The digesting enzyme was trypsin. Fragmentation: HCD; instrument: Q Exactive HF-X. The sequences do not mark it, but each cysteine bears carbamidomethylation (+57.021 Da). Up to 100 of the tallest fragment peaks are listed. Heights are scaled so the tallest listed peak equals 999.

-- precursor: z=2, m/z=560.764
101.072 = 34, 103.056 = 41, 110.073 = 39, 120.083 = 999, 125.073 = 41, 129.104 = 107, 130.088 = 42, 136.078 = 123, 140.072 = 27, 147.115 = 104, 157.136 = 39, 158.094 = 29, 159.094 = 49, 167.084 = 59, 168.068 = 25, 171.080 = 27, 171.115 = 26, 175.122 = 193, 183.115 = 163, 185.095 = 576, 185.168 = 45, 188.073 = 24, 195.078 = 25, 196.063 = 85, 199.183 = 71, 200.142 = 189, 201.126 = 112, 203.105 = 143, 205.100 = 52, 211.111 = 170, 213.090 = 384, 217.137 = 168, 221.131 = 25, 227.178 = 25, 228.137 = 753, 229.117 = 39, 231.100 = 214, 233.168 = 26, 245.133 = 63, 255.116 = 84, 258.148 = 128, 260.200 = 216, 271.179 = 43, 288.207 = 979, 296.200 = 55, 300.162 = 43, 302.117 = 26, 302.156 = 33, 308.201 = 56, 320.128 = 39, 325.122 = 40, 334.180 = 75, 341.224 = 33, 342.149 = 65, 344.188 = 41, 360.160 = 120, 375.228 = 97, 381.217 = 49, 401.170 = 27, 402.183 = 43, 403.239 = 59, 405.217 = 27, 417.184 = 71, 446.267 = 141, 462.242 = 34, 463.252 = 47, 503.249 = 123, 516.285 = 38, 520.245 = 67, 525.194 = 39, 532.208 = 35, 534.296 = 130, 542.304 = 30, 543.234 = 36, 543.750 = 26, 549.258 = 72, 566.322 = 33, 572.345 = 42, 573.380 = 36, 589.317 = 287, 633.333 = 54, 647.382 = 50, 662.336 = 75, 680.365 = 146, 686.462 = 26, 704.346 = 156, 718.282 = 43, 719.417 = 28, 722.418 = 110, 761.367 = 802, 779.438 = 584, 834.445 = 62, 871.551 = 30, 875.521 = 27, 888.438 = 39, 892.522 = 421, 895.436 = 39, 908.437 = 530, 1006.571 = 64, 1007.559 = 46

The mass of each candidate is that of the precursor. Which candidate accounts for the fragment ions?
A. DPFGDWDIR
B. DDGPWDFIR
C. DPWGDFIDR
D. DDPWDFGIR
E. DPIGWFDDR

A

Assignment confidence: 0.99
Fragment ions:
175.122,y1 +R
288.207,y2 +I
403.239,y3 +D
589.317,y4 +W
704.346,y5 +D
761.367,y6 +G
908.437,y7 +F
503.249,y8++ +P
213.090,b2 +DP
360.160,b3 +F
417.184,b4 +G
532.208,b5 +D
158.094,y1-NH3
271.179,y2-NH3
195.078,b2-H2O
342.149,b3-H2O
185.095,a2
205.100,internal FG
217.137,internal PF-CO
245.133,internal PF
302.117,internal DW
302.156,internal PFG
320.128,internal FGD
120.083,imm F
159.094,imm W